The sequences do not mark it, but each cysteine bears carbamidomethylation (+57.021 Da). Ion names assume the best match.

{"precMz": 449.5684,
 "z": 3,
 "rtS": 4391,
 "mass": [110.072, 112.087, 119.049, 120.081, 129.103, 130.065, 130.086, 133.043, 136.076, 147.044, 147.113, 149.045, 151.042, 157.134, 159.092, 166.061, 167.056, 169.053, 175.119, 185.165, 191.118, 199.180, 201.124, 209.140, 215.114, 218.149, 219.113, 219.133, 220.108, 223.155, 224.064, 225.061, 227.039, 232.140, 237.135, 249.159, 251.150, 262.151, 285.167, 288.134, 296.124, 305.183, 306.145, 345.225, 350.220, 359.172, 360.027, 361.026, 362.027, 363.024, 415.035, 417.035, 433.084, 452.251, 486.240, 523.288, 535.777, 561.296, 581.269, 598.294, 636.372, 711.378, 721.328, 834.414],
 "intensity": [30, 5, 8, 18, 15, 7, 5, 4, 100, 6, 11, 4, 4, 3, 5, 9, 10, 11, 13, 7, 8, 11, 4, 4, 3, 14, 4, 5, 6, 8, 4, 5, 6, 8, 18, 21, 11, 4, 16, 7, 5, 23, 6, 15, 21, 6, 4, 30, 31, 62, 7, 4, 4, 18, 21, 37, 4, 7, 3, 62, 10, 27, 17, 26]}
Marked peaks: 110.072 immonium H; 112.087 immonium R-NH3; 133.043 immonium C(cam); 136.076 immonium Y; 175.119 y1; 215.114 y2-NH3; 232.140 y2; 249.159 a2; 345.225 y3; 350.220 internal-LVH; 486.240 y8(2+); 535.777 y9(2+); 561.296 y5; 721.328 y6; 834.414 y7
Proposed peptide: YLVHLCSELGR - very high, 99%
Mods: only the fixed ones; Elemental formula: C59H95N17O17S; Mass error: +1.6 ppm; Backbone bonds with an ion: 8 of 10
Likely interfering peptide: RQPTDLIAFSAK [z=3] - 147.113 y1; 218.149 y2; 285.167 b2; 305.183 y3; 452.251 y4; 523.288 y5; 598.294 b5; 636.372 y6; 711.378 b6

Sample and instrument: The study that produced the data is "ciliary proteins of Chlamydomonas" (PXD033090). The origin of the sample is Chlamydomonas reinhardtii. Sample details: strain: 21gr (CC-1690, mt+); genotype: wild type; material: cilia. For digestion, trypsin was used. Precursors were fragmented using HCD; instrument: Q Exactive HF.